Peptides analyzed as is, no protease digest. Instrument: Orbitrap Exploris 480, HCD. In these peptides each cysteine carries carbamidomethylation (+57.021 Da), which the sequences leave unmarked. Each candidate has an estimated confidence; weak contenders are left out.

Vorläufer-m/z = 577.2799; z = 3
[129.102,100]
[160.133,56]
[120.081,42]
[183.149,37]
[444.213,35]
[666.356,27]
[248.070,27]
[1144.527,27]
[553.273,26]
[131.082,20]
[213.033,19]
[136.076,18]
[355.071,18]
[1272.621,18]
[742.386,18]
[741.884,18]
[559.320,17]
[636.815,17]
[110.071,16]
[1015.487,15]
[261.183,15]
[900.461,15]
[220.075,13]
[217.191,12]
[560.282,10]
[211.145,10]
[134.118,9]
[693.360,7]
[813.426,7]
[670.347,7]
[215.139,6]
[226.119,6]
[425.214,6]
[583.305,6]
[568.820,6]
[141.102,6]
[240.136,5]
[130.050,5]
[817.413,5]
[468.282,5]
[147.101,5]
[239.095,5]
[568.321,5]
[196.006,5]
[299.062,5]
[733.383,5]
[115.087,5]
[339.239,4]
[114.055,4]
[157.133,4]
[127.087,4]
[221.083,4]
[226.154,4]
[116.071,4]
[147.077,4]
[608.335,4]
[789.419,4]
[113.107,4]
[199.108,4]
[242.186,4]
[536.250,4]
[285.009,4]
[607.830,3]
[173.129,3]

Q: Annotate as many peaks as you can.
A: 120.081 -> immonium F, 136.076 -> immonium Y, 220.075 -> a2, 248.070 -> b2, 339.239 -> internal PIK, 425.214 -> y3, 468.282 -> internal PIKE, 536.250 -> y4-NH3, 553.273 -> y4, 583.305 -> internal PIKED, 636.815 -> y10^2+, 666.356 -> y5, 693.360 -> y11^2+, 741.884 -> y12^2+, 742.386 -> y12^2+ iso1, 813.426 -> y6, 900.461 -> y7, 1015.487 -> y8, 1144.527 -> y9, 1272.621 -> y10

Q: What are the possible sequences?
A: SCPIKEDSFLQRYS [near certain, 99%]

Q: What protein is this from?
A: Epidermal growth factor receptor (EGFR, P00533), residues 1057 to 1070.